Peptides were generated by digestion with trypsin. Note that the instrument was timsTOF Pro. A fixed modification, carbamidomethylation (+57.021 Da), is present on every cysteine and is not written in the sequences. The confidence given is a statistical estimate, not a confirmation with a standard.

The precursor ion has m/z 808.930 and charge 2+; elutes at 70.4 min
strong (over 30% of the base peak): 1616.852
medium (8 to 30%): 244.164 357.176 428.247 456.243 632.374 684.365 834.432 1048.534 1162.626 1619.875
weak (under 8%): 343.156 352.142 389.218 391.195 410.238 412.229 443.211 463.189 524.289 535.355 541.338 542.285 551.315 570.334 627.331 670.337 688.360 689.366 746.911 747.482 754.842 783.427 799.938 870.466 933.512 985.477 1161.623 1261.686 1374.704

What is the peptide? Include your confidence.
* GAIDVIDVSDPYKPK (0.99)

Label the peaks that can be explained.
244.164 -> y2; 357.176 -> b4; 389.218 -> int(PYK); 443.211 -> int(DVID); 456.243 -> b5; 551.315 -> b6-H2O; 632.374 -> y5; 684.365 -> b7; 688.360 -> y12++; 783.427 -> b8; 799.938 -> parent-H2O++; 834.432 -> y7; 870.466 -> b9; 933.512 -> y8; 985.477 -> b10; 1048.534 -> y9; 1161.623 -> y10; 1616.852 -> parent

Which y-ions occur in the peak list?
y2, y5, y7, y8, y9, y10 and y12.

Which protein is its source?
Uncharacterized conserved protein (SAMN05444388_11022, A0A1M5SJA8), residues 118 to 132.

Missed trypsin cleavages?
Missed sites: 0.

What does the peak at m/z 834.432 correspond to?
The signal at m/z 834.432 corresponds to y7, namely the last 7 residues (SDPYKPK), charge 1+.